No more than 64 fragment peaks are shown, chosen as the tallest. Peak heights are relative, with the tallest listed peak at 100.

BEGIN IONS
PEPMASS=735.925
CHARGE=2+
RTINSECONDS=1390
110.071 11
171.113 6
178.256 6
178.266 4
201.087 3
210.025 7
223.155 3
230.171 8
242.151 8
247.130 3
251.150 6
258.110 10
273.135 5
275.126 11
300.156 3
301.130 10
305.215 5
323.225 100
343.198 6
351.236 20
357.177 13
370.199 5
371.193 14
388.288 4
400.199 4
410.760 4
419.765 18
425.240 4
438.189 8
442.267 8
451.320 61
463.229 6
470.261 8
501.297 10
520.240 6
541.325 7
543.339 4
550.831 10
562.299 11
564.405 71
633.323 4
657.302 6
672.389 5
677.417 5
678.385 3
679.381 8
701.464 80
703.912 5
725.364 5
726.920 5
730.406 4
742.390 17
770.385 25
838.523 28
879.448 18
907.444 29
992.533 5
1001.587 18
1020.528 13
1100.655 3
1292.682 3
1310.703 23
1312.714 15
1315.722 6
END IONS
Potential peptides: {"IGAEVYHHLK[TMTpro]": "99%"}
PTMs: a TMTpro tag on K10; Chemical formula: C62[13C]7H108N16[15N]2O17; Calculated mass: 1469.8315 Da; Bond coverage: 9 of 9; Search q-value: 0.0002; Organism: Mus musculus; Stretches of unproven order: none
Identified fragments: 110.071 H immonium, 171.113 b2, 201.087 int AE, 223.155 int HL-CO, 242.151 b3, 247.130 int HH-CO, 251.150 int HL, 258.110 int GAE, 273.135 int YH-CO, 275.126 int HH, 300.156 int AEV, 301.130 int YH, 305.215 tag ion, 343.198 a4, 357.177 int GAEV, 371.193 b4, 400.199 int VYH, 438.189 int YHH, 442.267 a5, 451.320 y1, 470.261 b5, 501.297 y5 2+, 550.831 y6 2+, 564.405 y2, 633.323 b6, 679.381 y9 2+, 701.464 y3, 726.920 precursor-H2O 2+, 742.390 a7, 770.385 b7, 838.523 y4, 879.448 a8, 907.444 b8, 992.533 a9, 1001.587 y5, 1020.528 b9, 1100.655 y6

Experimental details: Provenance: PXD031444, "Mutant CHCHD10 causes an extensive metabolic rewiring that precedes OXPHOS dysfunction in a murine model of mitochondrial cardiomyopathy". Organism: Mus musculus. The sample: material: heart. The proteins were cleaved with trypsin. Fragment spectra were generated by HCD and measured on Orbitrap Fusion Lumos.